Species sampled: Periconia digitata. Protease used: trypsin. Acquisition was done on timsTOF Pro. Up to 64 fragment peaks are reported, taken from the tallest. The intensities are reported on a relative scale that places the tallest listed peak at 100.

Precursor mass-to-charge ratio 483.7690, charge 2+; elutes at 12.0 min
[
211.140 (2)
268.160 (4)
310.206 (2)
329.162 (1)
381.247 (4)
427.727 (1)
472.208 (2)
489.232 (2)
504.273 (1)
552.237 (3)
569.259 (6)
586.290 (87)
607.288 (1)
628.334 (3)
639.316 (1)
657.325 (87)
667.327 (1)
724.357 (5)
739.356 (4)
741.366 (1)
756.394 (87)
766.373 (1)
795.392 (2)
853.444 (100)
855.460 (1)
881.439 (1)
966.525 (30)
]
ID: LPVAPQGER 0.99
Modifications: none
Precursor mass error: -6.2 ppm
Matched intensity: 94%
Bonds covered: 5 of 8
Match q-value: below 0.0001
Precursor neutral mass: 965.523 Da
Explained peaks: b2 at 211.140; b3 at 310.206; y6 2+ at 329.162; b4 at 381.247; y4-NH3 at 472.208; y4 at 489.232; y5-NH3 at 569.259; y5 at 586.290; y6-H2O at 639.316; y6 at 657.325; y7-NH3 at 739.356; y7 at 756.394; y8 at 853.444; parent at 966.525